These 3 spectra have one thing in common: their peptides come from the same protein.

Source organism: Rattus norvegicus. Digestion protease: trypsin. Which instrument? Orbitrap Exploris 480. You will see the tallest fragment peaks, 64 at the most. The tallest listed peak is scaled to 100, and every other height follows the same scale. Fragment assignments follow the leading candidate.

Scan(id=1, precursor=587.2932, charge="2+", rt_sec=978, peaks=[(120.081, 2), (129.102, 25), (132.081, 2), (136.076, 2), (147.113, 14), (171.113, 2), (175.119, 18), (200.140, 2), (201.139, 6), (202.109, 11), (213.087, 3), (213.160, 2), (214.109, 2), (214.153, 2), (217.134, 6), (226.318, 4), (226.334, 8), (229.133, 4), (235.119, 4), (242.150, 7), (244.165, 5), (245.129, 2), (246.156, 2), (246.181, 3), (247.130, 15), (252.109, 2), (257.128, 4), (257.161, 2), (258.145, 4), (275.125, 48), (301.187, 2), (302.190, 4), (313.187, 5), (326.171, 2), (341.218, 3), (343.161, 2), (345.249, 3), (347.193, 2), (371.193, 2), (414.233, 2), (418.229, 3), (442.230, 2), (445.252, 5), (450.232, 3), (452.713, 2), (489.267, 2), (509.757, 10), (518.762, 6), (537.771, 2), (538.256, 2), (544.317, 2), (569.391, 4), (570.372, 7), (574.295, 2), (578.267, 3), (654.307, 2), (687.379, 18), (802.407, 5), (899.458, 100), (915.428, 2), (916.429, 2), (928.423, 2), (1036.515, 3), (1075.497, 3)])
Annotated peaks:
899.458: y8
275.125: b2
175.119: y1
687.379: y6
247.130: a2
509.757: y9-H2O^2
518.762: y9^2
802.407: y7
445.252: y4
235.119: int. HP
213.087: int. PD
1036.515: y9
450.232: y8^2
246.156: y2
442.230: int. LEAQ
326.171: int. PDL
574.295: y5
928.423: b8
654.307: int. PDLEAQ
What it could be: {"HHPDLEAQAR": 0.99}

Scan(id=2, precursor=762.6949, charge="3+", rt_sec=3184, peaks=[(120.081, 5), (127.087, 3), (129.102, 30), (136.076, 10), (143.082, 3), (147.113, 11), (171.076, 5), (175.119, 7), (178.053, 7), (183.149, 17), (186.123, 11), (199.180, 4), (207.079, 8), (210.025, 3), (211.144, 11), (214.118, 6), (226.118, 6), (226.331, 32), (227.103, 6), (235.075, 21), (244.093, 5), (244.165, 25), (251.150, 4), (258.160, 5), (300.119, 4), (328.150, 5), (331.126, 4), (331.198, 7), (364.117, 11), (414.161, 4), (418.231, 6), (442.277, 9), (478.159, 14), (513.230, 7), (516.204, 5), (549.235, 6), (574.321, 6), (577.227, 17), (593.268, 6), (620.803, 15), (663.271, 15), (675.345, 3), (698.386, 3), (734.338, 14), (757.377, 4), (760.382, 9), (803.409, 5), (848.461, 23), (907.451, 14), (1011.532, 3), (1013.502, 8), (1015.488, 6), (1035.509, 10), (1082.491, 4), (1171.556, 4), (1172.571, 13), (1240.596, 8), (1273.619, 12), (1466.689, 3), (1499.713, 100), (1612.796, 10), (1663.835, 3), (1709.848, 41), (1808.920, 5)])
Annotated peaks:
1499.713: y14
1709.848: y16
129.102: y1-H2O
244.165: y2
235.075: b2
183.149: int. PL-CO
577.227: b5
478.159: b4
907.451: y9
1172.571: y11
1273.619: y12
186.123: int. NV-CO
211.144: int. PL
364.117: b3
147.113: y1
1035.509: y10
1612.796: y15
760.382: y8
207.079: a2
513.230: b5-CH4SO
331.198: y3
418.231: y4
549.235: a5
593.268: int. PETHQ
214.118: int. NV
574.321: y6
227.103: int. PE
244.093: int. EN
171.076: b2-CH4SO
120.081: Imm-F
1808.920: y17
328.150: int. PET
331.126: int. SEN
414.161: b4-CH4SO
300.119: b3-CH4SO
675.345: int. PLPETH
What it could be: {"M(ox)SENVPLPETHQFGEGVSSPK": 0.99}
Likely co-fragmented peptide: LLQC(cam)YPPPDPAVR, charge 2, m/z 763.40; its peaks: y1 175.119, y4 442.277, y8 848.461, y9 1011.532, y10 1171.556

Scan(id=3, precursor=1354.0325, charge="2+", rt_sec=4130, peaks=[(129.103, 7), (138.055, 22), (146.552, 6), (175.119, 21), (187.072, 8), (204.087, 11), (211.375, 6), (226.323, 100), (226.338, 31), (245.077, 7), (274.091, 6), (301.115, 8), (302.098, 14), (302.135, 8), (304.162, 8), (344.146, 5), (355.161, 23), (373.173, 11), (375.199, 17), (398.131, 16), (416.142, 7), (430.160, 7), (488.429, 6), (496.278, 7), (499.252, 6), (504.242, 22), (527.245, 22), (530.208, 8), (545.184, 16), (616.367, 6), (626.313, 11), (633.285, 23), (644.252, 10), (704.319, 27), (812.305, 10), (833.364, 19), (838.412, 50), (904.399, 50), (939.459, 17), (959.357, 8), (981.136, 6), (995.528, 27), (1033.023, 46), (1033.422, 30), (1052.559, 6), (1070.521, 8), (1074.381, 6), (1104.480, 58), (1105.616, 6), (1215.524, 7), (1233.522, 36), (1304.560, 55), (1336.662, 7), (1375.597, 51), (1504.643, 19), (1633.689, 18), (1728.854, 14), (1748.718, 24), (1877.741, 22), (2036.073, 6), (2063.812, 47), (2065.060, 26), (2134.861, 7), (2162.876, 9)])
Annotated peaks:
1104.480: y10
1304.560: y12
1375.597: y13
904.399: y8
2063.812: y19
1233.522: y11
704.319: y6
1748.718: y16
633.285: y5
504.242: y4
1877.741: y17
175.119: y1
833.364: y7
1504.643: y14
1633.689: y15
375.199: y3
398.131: b5-H2O
545.184: b6
302.098: int. GED
644.252: b7
812.305: b9-H2O
2162.876: y20
187.072: int. GE
304.162: y2
301.115: b4
959.357: b10
1215.524: y11-H2O
245.077: int. ED
416.142: b5
1074.381: b11
344.146: int. DEV
What it could be: {"GGGEDEVGEEDEEAAEAEAEAEEAER": 0.99}

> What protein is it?
Neurosecretory protein VGF (Vgf, P20156).

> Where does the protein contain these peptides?
MSENVPLPETHQFGEGVSSPK (238-258), GGGEDEVGEEDEEAAEAEAEAEEAER (375-400), HHPDLEAQAR (577-586).

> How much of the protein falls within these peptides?
The sequence coverage is 57 of 617 residues, equal to 9%.